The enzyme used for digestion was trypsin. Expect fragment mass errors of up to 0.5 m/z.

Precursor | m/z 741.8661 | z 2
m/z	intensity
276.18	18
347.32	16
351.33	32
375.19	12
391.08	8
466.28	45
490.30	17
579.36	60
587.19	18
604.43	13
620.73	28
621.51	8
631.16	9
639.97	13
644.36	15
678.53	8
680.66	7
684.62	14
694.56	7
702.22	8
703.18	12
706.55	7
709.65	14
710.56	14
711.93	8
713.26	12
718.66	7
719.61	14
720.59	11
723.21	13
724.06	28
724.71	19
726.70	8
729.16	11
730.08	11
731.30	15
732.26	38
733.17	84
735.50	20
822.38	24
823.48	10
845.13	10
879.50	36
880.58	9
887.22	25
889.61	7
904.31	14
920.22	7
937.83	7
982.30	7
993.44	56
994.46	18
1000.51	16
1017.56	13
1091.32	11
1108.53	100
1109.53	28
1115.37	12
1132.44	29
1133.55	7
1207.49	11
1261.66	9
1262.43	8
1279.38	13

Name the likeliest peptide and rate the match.
* FGAVDNGSGVLDFGK | 99%

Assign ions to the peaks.
- y3 +FGK, 351.33
- y4 +D, 466.28
- y5 +L, 579.36
- y6 +V, 678.53
- y7 +G, 735.50
- y8 +S, 822.38
- y9 +G, 879.50
- y10 +N, 993.44
- y11 +D, 1108.53
- y12 +V, 1207.49
- y13++ +A, 639.97
- b3 +FGA, 276.18
- b4 +V, 375.19
- b5 +D, 490.30
- b10, 904.31
- b11 +L, 1017.56
- b12 +D, 1132.44
- b6-NH3, 587.19
- b7-NH3, 644.36
- b8-NH3, 731.30
- b11-NH3, 1000.51
- a4, 347.32
- b6 or y12++, 604.43
- b13-H2O or y13-NH3, 1261.66
- parent-H2O++, 733.17
- y8 isotope, 823.48
- y9 isotope, 880.58
- y10 isotope, 994.46
- y11 isotope, 1109.53
- b12 isotope, 1133.55

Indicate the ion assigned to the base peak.
Identity of m/z 1108.53: y11 - the last 11 residues (DNGSGVLDFGK), charge 1+.

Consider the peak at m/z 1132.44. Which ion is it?
The peak at m/z 1132.44 comes from b12, that is, the first 12 residues (FGAVDNGSGVLD), charge 1+.

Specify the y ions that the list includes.
y3, y4, y5, y6, y7, y8, y9, y10, y11, y12 and y13.